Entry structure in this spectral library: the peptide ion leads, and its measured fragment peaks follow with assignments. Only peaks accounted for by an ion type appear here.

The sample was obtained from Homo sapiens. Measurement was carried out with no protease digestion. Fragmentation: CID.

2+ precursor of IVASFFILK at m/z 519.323
825.485:100 (y7) | 213.159:19 (b2) | 185.165:15 (a2) | 754.448:9 (y6)
667.419:3 (y5) | 284.196:3 (b3) | 807.477:3 (y7-H2O) | 924.550:2 (y8)
371.227:2 (b4) | 778.446:1 (b7) | 891.532:1 (b8) | 873.523:1 (b8-H2O)
Probability correct: 99%

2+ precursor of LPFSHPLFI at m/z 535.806
792.439:100 (b7) | 470.257:93 (b8^2+) | 479.263:86 (y8^2+) | 279.170:61 (y2)
582.303:52 (b5) | 489.306:51 (y4) | 860.466:34 (y7) | 939.508:28 (b8)
396.723:25 (b7^2+) | 957.518:16 (y8) | 679.355:12 (b6) | 564.292:11 (b5-H2O)
211.144:10 (b2) | 461.251:9 (b8-H2O^2+) | 358.212:9 (b3) | 713.398:9 (y6)
469.219:7 (PFSH internal) | 183.149:6 (a2) | 774.428:6 (b7-H2O) | 554.308:6 (a5)
340.181:5 (b6^2+) | 430.735:5 (y7^2+) | 764.443:2 (a7) | 842.454:2 (y7-H2O)
471.295:2 (y4-H2O)
Probability correct: 99%

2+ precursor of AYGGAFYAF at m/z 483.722
567.255:100 (b6) | 801.356:93 (b8) | 400.186:77 (y3) | 420.188:43 (b5)
547.255:43 (y4) | 730.319:34 (b7) | 166.086:31 (y1) | 237.123:17 (y2)
235.107:9 (b2) | 732.336:7 (y7) | 783.347:5 (b8-H2O) | 392.192:3 (a5)
207.112:3 (a2) | 349.150:2 (b4) | 618.290:1 (y5)
Probability correct: 99%